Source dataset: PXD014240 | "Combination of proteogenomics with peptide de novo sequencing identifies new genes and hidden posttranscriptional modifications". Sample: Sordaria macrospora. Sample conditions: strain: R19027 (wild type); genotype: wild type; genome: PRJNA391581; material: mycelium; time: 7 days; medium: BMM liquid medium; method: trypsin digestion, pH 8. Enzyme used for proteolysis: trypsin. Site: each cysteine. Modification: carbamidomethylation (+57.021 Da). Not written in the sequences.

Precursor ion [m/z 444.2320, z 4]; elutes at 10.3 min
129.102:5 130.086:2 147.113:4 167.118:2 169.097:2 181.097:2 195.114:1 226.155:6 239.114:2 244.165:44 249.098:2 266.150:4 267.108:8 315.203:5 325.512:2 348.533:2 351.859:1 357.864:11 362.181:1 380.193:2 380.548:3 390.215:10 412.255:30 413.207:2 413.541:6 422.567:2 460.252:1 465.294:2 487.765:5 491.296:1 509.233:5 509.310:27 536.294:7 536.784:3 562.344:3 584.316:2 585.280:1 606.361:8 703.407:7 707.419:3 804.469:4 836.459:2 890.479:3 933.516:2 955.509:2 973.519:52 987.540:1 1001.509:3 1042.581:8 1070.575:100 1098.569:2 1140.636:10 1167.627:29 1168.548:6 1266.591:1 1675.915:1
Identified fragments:
- 147.113: y1
- 244.165: y2
- 315.203: y3
- 412.255: y4
- 509.310: y5
- 606.361: y6
- 703.407: y7
- 422.567: y11³⁺
- 267.108: b2
- 380.193: b3
- 509.233: b4
- 890.479: b7
- 1168.548: b9
- 129.102: y1-H2O
- 130.086: y1-NH3
- 226.155: y2-H2O
- 249.098: b2-H2O
- 362.181: b3-H2O
- 973.519: b8-H3PO4
- 1070.575: b9-H3PO4
- 1167.627: b10-H3PO4
- 584.316: b10-H3PO4²⁺
- 239.114: a2
- 167.118: internal-PP-CO
- 169.097: internal-PA
- 195.114: internal-PP
- 266.150: internal-PPA
- 460.252: internal-PPPPA
Potential peptides:
1. HEIEKRPT(+79.97)PPPPAPK, probable, 90%
Modifications: phosphorylation on T8
Formula: C77H125N22O24P
Calculated mass: 1772.8975 Da
Precursor error: +0.8 ppm
Explained intensity: 78%
Bonds covered: 11 of 14
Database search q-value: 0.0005
Residues the ladder does not order: H1-E2, K5-P7